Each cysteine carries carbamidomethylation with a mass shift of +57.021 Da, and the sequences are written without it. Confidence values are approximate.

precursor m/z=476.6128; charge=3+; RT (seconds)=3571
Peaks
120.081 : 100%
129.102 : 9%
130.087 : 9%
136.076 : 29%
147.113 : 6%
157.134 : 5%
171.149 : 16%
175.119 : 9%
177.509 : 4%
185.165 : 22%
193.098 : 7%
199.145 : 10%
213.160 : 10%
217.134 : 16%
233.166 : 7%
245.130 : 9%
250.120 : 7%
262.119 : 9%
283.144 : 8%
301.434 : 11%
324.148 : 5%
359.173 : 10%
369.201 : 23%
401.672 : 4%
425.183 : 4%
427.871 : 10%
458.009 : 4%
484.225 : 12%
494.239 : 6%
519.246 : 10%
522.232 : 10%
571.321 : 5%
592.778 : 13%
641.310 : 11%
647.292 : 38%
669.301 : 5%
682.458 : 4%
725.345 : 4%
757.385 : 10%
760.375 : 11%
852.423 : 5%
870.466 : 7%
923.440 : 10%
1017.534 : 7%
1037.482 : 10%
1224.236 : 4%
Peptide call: LVVVFLADHTVSK (prob. 99%)
Formula: C67H110N16O18
Monoisotopic mass: 1426.8184 Da
Precursor error: -1.3 ppm
Explained intensity: 33%
Bond coverage: 6 of 12
Source protein: Cubilin (cubn, A0A8M9PME6)
Position in protein: 2787-2799
Species: Danio rerio
Stretches of unproven order: L1-V2, A7-D8, H9-S12
Peak labels: {"immonium F": 120.08, "a2": 185.17, "b2": 213.16, "y7": 757.39, "y1-H2O": 129.10, "y1-NH3": 130.09, "y9": 1017.53, "y8": 870.47, "y1": 147.11, "y5": 571.32}

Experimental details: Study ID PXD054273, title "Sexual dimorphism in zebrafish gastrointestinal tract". Sample origin: Danio rerio. Sample details: material: gastrointestinal tract. Digested with trypsin. Acquisition details: instrument Q Exactive HF, fragmentation HCD.